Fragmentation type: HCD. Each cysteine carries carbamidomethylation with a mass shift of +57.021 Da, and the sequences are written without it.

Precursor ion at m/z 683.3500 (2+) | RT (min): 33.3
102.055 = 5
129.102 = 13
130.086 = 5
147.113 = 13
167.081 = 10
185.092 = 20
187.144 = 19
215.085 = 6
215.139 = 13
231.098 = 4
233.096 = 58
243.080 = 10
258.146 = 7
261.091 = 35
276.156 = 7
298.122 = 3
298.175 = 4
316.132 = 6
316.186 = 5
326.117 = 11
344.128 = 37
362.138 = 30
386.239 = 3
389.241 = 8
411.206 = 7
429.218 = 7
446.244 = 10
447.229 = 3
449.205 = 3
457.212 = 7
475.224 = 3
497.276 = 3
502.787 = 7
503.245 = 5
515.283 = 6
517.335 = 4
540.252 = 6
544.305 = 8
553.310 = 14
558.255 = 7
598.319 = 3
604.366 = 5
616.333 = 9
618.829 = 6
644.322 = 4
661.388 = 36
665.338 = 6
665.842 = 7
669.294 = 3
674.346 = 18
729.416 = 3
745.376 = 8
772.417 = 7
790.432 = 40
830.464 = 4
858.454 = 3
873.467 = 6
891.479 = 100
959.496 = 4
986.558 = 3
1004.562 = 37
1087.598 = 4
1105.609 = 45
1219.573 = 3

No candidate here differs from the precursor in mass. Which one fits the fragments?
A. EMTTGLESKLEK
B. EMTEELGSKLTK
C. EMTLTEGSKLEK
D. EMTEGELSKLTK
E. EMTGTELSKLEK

It is C, EMTLTEGSKLEK. b and y ion matches: 13 for A, 9 for B, 17 for C, 9 for D and 13 for E.

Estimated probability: 99%
Marked peaks: 102.055 is a1 | 129.102 is y1-H2O | 130.086 is y1-NH3 | 147.113 is y1 | 187.144 is TL-CO internal | 215.139 is TL internal | 231.098 is TE internal | 233.096 is a2 | 243.080 is b2-H2O | 258.146 is y2-H2O | 261.091 is b2 | 276.156 is y2 | 298.175 is TLT-H2O internal | 316.186 is TLT internal | 344.128 is b3-H2O | 362.138 is b3 | 386.239 is GSKL internal | 389.241 is y3 | 446.244 is y8 2+ | 447.229 is a4 | 457.212 is b4-H2O | 475.224 is b4 | 502.787 is y9 2+ | 517.335 is y4 | 544.305 is y10-H2O 2+ | 553.310 is y10 2+ | 558.255 is b5-H2O | 604.366 is y5 | 618.829 is y11 2+ | 661.388 is y6 | 674.346 is parent-H2O 2+ | 772.417 is y7-H2O | 790.432 is y7 | 873.467 is y8-H2O | 891.479 is y8 | 986.558 is y9-H2O | 1004.562 is y9 | 1087.598 is y10-H2O | 1105.609 is y10